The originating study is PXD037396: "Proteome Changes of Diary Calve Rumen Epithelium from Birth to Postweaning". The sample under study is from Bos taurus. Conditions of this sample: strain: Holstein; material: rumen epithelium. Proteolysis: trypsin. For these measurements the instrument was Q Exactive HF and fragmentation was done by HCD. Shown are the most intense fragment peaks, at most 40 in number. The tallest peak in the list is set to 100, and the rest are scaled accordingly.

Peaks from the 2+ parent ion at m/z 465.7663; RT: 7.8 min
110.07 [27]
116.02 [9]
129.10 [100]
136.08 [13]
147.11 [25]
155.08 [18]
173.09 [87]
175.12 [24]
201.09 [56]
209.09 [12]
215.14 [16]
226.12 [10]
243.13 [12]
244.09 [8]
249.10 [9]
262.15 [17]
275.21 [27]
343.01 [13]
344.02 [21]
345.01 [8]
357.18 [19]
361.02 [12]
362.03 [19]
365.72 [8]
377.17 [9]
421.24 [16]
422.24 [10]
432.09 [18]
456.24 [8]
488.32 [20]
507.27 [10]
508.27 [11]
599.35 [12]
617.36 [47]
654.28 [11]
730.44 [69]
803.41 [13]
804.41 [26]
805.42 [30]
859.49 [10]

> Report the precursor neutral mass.
929.518 Da, the result of (m/z minus 1.00728) times 2.

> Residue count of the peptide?
8 residues in total.

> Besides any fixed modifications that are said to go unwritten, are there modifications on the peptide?
None.

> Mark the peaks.
  129.10 y1-H2O
  173.09 a2
  730.44 y6
  201.09 b2
  617.36 y5
  275.21 y2
  147.11 y1
  488.32 y4
  357.18 internal-IEN
  215.14 internal-EI-CO
  421.24 y7-H2O++
  243.13 internal-EI
  599.35 y5-H2O
  859.49 y7
  456.24 internal-IENV
  244.09 internal-EN
  365.72 y6++

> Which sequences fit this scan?
AEIENVKK
Confidence: 0.99

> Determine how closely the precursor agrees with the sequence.
Calculation gives m/z 465.7664, hence an error of -0.2 ppm.